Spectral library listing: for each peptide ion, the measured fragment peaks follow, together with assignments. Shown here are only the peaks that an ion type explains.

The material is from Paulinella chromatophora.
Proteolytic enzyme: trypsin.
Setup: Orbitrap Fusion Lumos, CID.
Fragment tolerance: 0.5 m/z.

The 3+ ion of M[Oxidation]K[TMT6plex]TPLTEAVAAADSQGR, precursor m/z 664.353
232.20|10 <y(2)>
360.18|6 <y(3)>
447.26|15 <y(4)>
559.32|29 <b(8)^2>
562.20|38 <y(5)>
600.00|12 <b(9)-H2O^2>
606.29|8 <b(3)>
608.74|36 <b(9)^2>
633.20|60 <y(6)>
634.17|15 <y(6) 13C>
644.72|100 <y(13)^2 or b(10)^2>
680.17|67 <b(11)^2>
704.29|49 <y(7)>
705.45|19 <y(7) 13C>
715.30|18 <b(12)^2>
773.13|25 <b(13)^2>
775.36|43 <y(8)>
776.31|16 <y(8) 13C>
816.83|9 <b(14)^2>
874.42|8 <y(9)>
880.69|37 <b(15)^2>
ID confidence: very high

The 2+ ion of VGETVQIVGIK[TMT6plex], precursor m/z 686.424
286.15|2 <b(3)>
376.29|64 <y(1)>
377.26|7 <y(1) 13C>
387.24|3 <b(4)>
458.29|3 <a(5)>
468.27|9 <b(5)-H2O>
486.26|9 <b(5)>
487.27|2 <b(5) 13C>
489.35|18 <y(2)>
490.18|3 <y(2) 13C>
546.37|100 <y(3)>
547.31|16 <y(3) 13C>
614.30|6 <b(6)>
645.42|63 <y(4)>
646.43|11 <y(4) 13C>
677.71|15 <precursor-H2O^2>
709.39|15 <b(7)-H2O>
727.39|30 <b(7)>
728.37|3 <b(7) 13C>
758.47|20 <y(5)>
759.41|5 <y(5) 13C>
808.38|14 <b(8)-H2O>
826.45|42 <b(8)>
827.46|11 <b(8) 13C>
865.41|6 <b(9)-H2O>
868.56|2 <y(6)-H2O>
883.41|17 <b(9)>
884.42|3 <b(9) 13C>
886.59|40 <y(6)>
887.60|7 <y(6) 13C>
978.58|7 <b(10)-H2O>
979.42|2 <b(10)-H2O 13C>
985.63|2 <y(7)>
996.49|35 <b(10)>
997.56|12 <b(10) 13C>
ID confidence: very high

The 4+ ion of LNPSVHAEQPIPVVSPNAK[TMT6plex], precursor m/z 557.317
228.09|9 <b(2)>
329.86|100 <y(4)^2>
373.38|30 <y(5)^2>
376.26|12 <y(1)>
377.23|1 <y(1) 13C>
422.92|3 <y(6)^2>
447.33|11 <y(2)>
448.30|3 <y(2) 13C>
521.01|20 <y(8)^2>
544.37|3 <y(3)-NH3>
545.45|1 <y(3)-NH3 13C>
593.99|22 <b(11)^2>
641.34|2 <y(4)-NH3>
642.33|1 <y(4)-NH3 13C>
658.36|13 <y(4)>
659.46|4 <y(4) 13C>
667.35|49 <y(17)^3>
727.34|2 <y(5)-H2O>
741.28|14 <b(14)^2>
784.89|39 <b(15)^2>
1186.59|4 <b(11)>
1187.53|2 <b(11) 13C>
ID confidence: very high